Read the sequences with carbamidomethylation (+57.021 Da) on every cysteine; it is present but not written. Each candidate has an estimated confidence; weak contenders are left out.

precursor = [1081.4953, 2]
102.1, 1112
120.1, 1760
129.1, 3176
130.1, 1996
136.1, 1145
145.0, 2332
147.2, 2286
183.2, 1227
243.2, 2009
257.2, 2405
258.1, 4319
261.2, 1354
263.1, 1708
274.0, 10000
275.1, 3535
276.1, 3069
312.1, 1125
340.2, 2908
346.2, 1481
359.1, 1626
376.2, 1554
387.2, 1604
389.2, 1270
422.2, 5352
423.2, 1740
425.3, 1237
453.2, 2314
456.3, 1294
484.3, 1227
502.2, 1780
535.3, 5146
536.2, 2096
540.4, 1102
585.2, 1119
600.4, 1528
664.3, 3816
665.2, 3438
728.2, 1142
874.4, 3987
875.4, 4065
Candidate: SGEIDM[Oxidation]TYNNM[Oxidation]PIELFQK
Match probability: 0.99
Molecular formula: C93H144N22O33S2
Explained intensity: 55%
Cleavages seen: 9 of 17
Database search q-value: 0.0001
Annotated peaks: 274.0 = b3, 422.2 = y3, 535.3 = y4, 258.1 = y2-NH3, 874.4 = y7, 664.3 = y5, 129.1 = y1-H2O, 145.0 = b2, 147.2 = y1, 536.2 = y4 13C, 502.2 = b5, 120.1 = Imm-F, 423.2 = y3 13C, 359.1 = a4, 387.2 = b4, 484.3 = b5-H2O, 136.1 = Imm-Y

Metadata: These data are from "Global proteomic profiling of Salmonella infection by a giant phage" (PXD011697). Source species: Salmonella phage SPN3US. Recorded for this sample: material: cells; medium: M9CA medium with glucose. The peptides result from digestion with trypsin. Measured on Orbitrap Fusion Lumos. The fragment scans are low resolution (about ±0.5 m/z).